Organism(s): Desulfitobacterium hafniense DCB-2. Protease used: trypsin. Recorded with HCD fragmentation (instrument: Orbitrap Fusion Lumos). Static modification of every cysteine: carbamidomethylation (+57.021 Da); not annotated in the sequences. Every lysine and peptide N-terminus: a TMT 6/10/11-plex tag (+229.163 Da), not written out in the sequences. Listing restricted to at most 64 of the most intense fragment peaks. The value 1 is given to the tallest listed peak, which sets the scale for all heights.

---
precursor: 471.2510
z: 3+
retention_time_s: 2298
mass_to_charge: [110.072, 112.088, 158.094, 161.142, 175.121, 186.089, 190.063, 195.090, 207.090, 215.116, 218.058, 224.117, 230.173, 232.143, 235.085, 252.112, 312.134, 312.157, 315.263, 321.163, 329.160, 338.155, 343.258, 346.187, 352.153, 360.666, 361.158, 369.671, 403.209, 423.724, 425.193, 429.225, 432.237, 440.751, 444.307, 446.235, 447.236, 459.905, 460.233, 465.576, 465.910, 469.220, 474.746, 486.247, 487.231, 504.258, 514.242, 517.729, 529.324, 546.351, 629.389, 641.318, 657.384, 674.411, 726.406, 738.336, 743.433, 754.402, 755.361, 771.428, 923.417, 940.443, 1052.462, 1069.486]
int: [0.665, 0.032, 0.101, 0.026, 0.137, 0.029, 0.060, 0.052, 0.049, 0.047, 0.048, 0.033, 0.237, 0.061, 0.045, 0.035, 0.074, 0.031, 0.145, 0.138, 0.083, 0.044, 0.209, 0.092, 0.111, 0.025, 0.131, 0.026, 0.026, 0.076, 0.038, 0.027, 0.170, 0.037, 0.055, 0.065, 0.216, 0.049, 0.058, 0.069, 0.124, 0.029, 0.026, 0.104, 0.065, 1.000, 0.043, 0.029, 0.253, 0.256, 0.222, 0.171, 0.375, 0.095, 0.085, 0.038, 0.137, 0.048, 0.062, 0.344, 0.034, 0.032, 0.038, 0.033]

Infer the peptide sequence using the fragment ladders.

For precursor m/z 471.2510 and charge 3+: neutral mass 1410.731 Da.

Here is the y series, read from the C-terminus and starting from water plus a proton (19.018):
y1 175.121: +156.103 = R
y2 232.143: +57.022 = G
y3 346.187: +114.044 = N
y4 447.236: +101.049 = T
y5 504.258: +57.022 = G
y6 641.318: +137.060 = H
y7 755.361: +114.043 = N
y9 940.443: +185.082 = possibly A + N, or G + Q
y10 1069.486: +129.043 = E
The whole peptide (MH+) lies 342.25 above the last y ion, matching L/I with the terminal +229.16

From the N-terminus, the b series, with one proton (1.007) as its origin:
b1 343.258: +342.251 = L/I with the terminal +229.16
b 529.324: +186.066 = possibly W, or A + D, or E + G
b 657.384: +128.060 = Q
b 771.428: +114.044 = N

Between the cleavages of b 529.324 and y 940.443, by the precursor mass: 57.02 = G

The peptide comes out as IEGQNHGTNGR, calculated mass 1410.717 Da. The steps do not tell L from I, so the letters chosen there are not shown by the ladders.

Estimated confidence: 0.99
Ions assigned:
imm(H): 110.072
imm(R-NH3): 112.088
y1-NH3: 158.094
y1: 175.121
int GQ: 186.089
int HG: 195.090
y2-NH3: 215.116
int NH-CO: 224.117
tag ion: 230.173
y2: 232.143
int NH: 252.112
y6-H2O^2: 312.157
a1: 315.263
y6^2: 321.163
y3-NH3: 329.160
b1: 343.258
y3: 346.187
y7-NH3^2: 369.671
y4-H2O: 429.225
a2: 444.307
b6-NH3^2: 446.235
y4: 447.236
parent-NH3^3: 465.576
b7-NH3^2: 474.746
y5-H2O: 486.247
y5-NH3: 487.231
y5: 504.258
b3: 529.324
a4: 629.389
y6: 641.318
b4: 657.384
y7-NH3: 738.336
a5: 743.433
b5-NH3: 754.402
y7: 755.361
b5: 771.428
y9-NH3: 923.417
y9: 940.443
y10-NH3: 1052.462
y10: 1069.486